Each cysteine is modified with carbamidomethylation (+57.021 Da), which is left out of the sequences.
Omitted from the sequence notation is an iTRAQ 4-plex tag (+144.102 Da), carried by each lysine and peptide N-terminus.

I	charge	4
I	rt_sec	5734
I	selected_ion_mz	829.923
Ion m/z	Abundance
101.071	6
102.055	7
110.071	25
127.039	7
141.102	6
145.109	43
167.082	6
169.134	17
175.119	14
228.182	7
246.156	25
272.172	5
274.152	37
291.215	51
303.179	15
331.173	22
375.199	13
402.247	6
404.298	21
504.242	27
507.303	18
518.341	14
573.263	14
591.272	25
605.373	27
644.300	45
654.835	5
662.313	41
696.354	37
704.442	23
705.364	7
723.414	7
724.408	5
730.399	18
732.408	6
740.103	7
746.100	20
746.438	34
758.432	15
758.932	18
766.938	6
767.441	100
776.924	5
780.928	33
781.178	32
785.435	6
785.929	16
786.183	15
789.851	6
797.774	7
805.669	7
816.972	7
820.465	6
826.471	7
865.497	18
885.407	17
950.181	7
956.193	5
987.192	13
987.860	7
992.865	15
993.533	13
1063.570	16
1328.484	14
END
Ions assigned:
- 102.055: immonium E
- 145.109: cleaved tag
- 246.156: a1
- 274.152: b1
- 291.215: y1
- 375.199: b2
- 404.298: y2
- 504.242: b3
- 518.341: y3
- 573.263: b4-H2O
- 591.272: b4
- 605.373: y4
- 644.300: b5-H2O
- 654.835: b12-H3PO4²⁺
- 662.313: b5
- 704.442: y5
- 758.432: y11-H2O²⁺
- 758.932: y11-NH3²⁺
- 767.441: y11²⁺
- 816.972: y12²⁺
- 865.497: y13²⁺
- 885.407: b8-H3PO4
- 1063.570: y8
Putative IDs:
1. ETESAPGS(+79.97)PRAVT(+79.97)PVPTKTEEVSNLK (fairly high)
Elemental formula: C128[13C]9H232N35[15N]3O52P2
Protein: La-related protein 1 (Larp1, Q6ZQ58)
Protein positions: 491-516
Organism: Mus musculus
Neutral mass: 3315.663 Da

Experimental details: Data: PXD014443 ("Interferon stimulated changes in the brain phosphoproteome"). The sample analysed here came from Mus musculus. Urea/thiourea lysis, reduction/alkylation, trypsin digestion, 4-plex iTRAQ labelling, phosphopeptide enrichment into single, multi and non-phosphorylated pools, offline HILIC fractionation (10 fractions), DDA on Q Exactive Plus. Experimental condition: material: primary astrocytes; extract: singly phosphorylated peptides; fraction: 2. The digest was prepared with trypsin.